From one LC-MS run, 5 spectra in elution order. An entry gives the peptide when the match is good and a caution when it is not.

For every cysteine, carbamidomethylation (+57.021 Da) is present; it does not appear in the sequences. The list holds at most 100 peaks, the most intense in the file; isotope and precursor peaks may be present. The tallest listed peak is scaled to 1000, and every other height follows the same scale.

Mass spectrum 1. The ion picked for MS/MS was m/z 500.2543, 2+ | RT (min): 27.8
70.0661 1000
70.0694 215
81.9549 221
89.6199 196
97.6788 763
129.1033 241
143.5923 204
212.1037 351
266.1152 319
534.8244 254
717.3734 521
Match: NPAIYHER - fairly confident, 90%
Peak assignments: 70.07: imm. P, 717.37: y5, 212.10: b2, 266.12: b3-17

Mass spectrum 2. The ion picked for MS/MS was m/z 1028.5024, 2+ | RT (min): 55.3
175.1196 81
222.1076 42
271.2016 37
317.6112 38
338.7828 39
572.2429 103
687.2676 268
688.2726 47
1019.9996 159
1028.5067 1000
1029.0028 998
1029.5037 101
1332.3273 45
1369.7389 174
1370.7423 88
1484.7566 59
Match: DANRDDKNVLMHTASVNR - tentative, 60%
Peak assignments: 1028.51: p^2+, 1029.00: p^2+ 13C, 687.27: b6, 1369.74: y12, 1020.00: p-17^2+, 572.24: b5, 1029.50: p^2+ 13C2, 1370.74: y12 13C, 175.12: y1, 1484.76: y13, 688.27: b6 13C

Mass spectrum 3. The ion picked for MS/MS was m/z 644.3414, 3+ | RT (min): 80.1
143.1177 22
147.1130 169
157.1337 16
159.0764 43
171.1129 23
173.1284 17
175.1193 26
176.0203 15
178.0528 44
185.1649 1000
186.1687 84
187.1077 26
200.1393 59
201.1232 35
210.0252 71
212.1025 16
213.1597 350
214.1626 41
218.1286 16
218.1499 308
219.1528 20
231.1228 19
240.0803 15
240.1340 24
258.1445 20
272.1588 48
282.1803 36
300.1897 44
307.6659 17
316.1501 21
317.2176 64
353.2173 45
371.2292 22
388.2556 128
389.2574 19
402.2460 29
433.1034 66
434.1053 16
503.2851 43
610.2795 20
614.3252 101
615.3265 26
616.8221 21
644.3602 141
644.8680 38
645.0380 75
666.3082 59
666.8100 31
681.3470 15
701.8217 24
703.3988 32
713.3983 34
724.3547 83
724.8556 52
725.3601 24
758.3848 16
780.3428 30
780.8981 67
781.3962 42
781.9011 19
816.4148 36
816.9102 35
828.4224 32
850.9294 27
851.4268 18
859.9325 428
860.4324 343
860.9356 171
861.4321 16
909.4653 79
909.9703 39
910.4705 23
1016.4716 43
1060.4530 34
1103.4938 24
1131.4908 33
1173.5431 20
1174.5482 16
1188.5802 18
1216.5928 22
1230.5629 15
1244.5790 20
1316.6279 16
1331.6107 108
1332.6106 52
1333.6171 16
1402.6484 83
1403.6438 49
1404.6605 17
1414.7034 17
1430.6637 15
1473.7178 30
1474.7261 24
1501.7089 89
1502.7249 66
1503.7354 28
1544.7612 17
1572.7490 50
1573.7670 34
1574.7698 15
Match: IVSALSENREESIDAVAK - confident, 99%
Peak assignments: 185.16: a2, 859.93: y16^2+, 213.16: b2, 860.43: y16^2+ 13C, 218.15: y2, 860.94: y16^2+ 13C2, 147.11: y1, 388.26: y4, 186.17: a2 13C, 724.35: y13^2+, 909.47: y17^2+, 780.90: y14^2+, 317.22: y3, 200.14: y2-18, 724.86: y13^2+ 13C, 272.16: int. SAL, 353.22: b4-18, 300.19: b3, 503.29: y5, 159.08: int. SA, 781.40: y14^2+ 13C, 214.16: b2 13C, 909.97: y17^2+ 13C, 282.18: b3-18, 816.41: y15^2+, 816.91: y15^2+ 13C, 201.12: y2-17, 703.40: y7, 850.93: y16-18^2+, 187.11: int. VS, 725.36: y13^2+ 13C2, 240.13: int. VSA-18, 910.47: y17^2+ 13C2, 171.11: int. AV, 371.23: b4, 143.12: int. AV-28, 316.15: int. SID, 258.14: int. VSA, 219.15: y2 13C, 389.26: y4 13C, 781.90: y14^2+ 13C2, 851.43: y16-18^2+ 13C, 861.43: y16^2+ 13C3, 1430.66: y13-17
Likely also present: KHFDHDPNLDVPDLNR (3+, m/z 644.65): 175.12: y1, 402.25: y3, 614.33: y5, 713.40: y6, 780.34: b6, 828.42: y7

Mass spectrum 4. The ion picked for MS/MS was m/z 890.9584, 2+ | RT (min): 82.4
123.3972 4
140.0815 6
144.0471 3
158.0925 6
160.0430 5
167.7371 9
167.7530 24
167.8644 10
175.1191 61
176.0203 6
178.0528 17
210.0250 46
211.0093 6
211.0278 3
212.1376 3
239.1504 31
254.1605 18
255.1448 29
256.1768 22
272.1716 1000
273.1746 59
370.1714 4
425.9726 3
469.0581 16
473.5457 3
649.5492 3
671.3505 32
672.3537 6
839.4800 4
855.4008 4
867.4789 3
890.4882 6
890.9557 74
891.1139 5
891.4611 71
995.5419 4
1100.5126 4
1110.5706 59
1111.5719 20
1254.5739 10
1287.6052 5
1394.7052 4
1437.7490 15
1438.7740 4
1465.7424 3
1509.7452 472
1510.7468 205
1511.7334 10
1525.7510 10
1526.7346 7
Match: VRPSLQWQDGQVDPR - fairly confident, 90%
Peak assignments: 272.17: y2, 1509.75: b13, 1510.75: b13 13C, 890.96: p^2+, 891.46: p^2+ 13C, 175.12: y1, 1110.57: b9, 273.17: y2 13C, 671.35: y6, 239.15: b2-17, 255.14: y2-17, 256.18: b2, 1111.57: b9 13C, 254.16: y2-18, 1525.75: y13, 158.09: y1-17, 672.35: y6 13C, 995.54: b8, 1100.51: y9, 370.17: y3-17, 867.48: b7

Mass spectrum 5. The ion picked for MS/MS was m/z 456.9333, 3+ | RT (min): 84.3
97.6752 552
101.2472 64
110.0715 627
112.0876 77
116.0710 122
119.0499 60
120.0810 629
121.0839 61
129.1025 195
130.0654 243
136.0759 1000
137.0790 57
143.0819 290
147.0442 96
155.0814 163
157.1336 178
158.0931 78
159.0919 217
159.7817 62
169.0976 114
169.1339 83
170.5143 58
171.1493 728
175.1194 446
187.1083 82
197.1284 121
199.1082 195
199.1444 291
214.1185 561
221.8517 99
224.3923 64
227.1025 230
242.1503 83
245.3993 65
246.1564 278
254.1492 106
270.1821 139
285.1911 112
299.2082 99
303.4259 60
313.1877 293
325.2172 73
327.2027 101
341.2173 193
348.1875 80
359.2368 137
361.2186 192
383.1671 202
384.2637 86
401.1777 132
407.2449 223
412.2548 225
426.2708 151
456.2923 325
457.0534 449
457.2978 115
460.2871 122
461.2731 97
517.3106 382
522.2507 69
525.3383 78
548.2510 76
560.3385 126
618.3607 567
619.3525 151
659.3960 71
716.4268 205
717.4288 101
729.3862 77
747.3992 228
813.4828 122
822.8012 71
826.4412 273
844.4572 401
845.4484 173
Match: VVAAAIPETGVSVR - confident, 99%
Peak assignments: 171.15: a2, 618.36: y6, 214.12: int. AAA, 175.12: y1, 844.46: y8, 517.31: y5, 313.19: int. VAAA, 199.14: b2, 826.44: y8-18, 747.40: y7, 412.25: b5, 341.22: b4, 361.22: y3, 270.18: b3, 460.29: y4, 327.20: int. AAAI, 384.26: a5, 242.15: int. VAA, 525.34: b6, 158.09: y1-17, 729.39: y7-18, 112.09: imm. R-17

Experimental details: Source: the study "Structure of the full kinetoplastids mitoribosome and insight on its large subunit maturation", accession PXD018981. The study's record names Leishmania tarentolae and Trypanosoma cruzi cruzi. Digestion was done with trypsin. MS instrument: Q Exactive | fragmentation: HCD.